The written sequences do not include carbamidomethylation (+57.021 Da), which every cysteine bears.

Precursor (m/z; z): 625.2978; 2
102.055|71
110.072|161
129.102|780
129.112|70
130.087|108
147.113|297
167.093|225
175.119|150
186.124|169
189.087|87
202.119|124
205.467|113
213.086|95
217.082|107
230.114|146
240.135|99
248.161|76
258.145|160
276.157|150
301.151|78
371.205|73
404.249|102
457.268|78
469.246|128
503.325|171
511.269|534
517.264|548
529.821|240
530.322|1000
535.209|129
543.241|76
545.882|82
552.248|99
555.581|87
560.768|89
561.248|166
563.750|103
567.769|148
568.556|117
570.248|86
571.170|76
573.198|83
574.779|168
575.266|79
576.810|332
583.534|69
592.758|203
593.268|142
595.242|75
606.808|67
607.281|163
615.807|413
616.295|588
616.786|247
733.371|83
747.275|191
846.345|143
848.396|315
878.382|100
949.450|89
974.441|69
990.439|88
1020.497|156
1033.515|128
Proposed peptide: TDGKDDDVKEK
Estimated confidence: very high, 99%
PTMs: none
Molecular formula: C50H84N14O23
Error: -1.9 ppm
Cleavages seen: 8 of 10
Order not fixed by the main ion series: G3-K4
Peak identities: 102.055: E immonium | 129.102: y1-H2O | 130.087: y1-NH3 | 147.113: y1 | 189.087: a2 | 217.082: b2 | 258.145: y2-H2O | 276.157: y2 | 301.151: internal DGK | 404.249: y3 | 503.325: y4 | 517.264: y9(2+) | 543.241: b10-H2O(2+) | 552.248: b10(2+) | 574.779: y10(2+) | 616.295: prec-H2O(2+) | 616.786: prec-NH3(2+) | 733.371: y6 | 747.275: b7 | 846.345: b8 | 848.396: y7 | 974.441: b9 | 1033.515: y9

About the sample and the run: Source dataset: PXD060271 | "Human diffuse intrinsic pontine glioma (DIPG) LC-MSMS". Organism(s): Homo sapiens. Proteins were cut into peptides with trypsin. Acquisition: HCD on Q Exactive HF.